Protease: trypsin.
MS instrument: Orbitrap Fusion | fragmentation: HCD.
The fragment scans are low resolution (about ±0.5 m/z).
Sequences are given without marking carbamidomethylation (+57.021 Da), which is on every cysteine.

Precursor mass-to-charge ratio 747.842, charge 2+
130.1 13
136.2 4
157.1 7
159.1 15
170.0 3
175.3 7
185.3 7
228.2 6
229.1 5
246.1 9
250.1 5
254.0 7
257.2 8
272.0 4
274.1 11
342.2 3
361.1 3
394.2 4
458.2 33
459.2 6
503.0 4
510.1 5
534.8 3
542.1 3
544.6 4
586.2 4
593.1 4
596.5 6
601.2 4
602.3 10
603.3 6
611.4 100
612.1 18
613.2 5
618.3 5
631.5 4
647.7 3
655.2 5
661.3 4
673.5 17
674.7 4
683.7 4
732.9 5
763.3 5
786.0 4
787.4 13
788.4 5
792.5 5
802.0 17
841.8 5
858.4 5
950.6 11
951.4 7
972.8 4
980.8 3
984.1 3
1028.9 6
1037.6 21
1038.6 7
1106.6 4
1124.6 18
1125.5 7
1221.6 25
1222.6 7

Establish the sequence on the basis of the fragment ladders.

Precursor m/z 747.842, charge 2+, neutral mass 1493.669 Da.

y fragments, read from the C-terminus, starting with one water and one proton (19.018):
y1 175.3: +156.3 = R
y2 361.1: +185.8 = W
y4 586.2: +225.1 = tentatively K/Q + P, order unknown
y5 673.5: +87.3 = S
y6 787.4: +113.9 = N
y7 950.6: +163.2 = Y
y9 1124.6: +174.0 = tentatively S + S
y10 1221.6: +97.0 = P
From the last y ion to the whole peptide (MH+): 273.1 = tentatively C(+57.02) + L/I, or S + W, order unknown

These singly charged ions give only part of the sequence: <gap 273.1>P<gap 174.0>YNS<gap 225.1>WR.

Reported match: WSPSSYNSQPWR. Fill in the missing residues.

273.1: WS, 273.111 by calculation
174.0: SS, 174.064 by calculation
225.1: QP, 225.111 by calculation
Total: 1493.669 Da calculated, 1493.669 Da from the precursor.

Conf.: almost certain
Fragment annotation: imm(Y) = 136.2; y1-H2O = 157.1; y1 = 175.3; a2 = 246.1; b2 = 274.1; y2 = 361.1; b4 or y3 = 458.2; y4 = 586.2; y10-H2O++ = 602.3; y10++ = 611.4; y5 = 673.5; y6 = 787.4; y6 M+1 = 788.4; y7 = 950.6; y7 M+1 = 951.4; y8 or b9 = 1037.6; y9 = 1124.6; y9 M+1 = 1125.5; y10 = 1221.6; y10 M+1 = 1222.6